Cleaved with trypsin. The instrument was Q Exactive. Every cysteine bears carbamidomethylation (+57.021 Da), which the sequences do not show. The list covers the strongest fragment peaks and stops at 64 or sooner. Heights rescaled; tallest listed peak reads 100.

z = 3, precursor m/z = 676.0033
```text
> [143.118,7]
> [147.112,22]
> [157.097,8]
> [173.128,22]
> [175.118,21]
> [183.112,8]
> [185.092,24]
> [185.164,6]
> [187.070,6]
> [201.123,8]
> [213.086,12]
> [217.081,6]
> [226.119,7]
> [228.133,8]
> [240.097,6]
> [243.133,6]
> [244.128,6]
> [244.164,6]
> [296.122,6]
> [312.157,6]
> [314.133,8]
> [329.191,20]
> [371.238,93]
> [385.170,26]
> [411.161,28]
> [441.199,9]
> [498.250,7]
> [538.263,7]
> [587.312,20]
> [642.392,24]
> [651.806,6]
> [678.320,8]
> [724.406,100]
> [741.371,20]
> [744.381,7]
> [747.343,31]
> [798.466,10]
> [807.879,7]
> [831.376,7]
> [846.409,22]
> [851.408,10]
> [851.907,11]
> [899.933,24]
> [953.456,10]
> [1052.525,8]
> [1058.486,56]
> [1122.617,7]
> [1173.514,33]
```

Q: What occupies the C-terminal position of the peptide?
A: It is arginine (R).

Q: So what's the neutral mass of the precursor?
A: The expression (m/z − 1.00728) × 3 evaluates to 2024.988 Da.

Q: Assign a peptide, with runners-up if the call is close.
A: GAVPSEALKDPDVCTDPVR 99%

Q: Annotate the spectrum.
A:
y1+ 175.118
b3+ 228.133
internal-PSE-H2O 296.122
internal-PSE 314.133
y3+ 371.238
internal-PSEA 385.170
internal-PSEAL 498.250
y5+ 587.312
y6+ 747.343
y14++ 807.879
y7+ 846.409
y15++ 851.408
y15++ 13C 851.907
y16++ 899.933
y9+ 1058.486
y10+ 1173.514

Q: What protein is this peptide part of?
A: Large ribosomal subunit protein mL54 (MRPL54, I2CY71, Macaca mulatta), residues 49 to 67; the same sequence is also encoded elsewhere (other genes: 1).

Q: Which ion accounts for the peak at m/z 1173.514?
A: You are looking at y10+ at m/z 1173.514, which corresponds to the last 10 residues (DPDVCTDPVR), charge 1+.

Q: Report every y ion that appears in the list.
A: y1, y3, y5, y6, y7, y9, y10, y14, y15 and y16.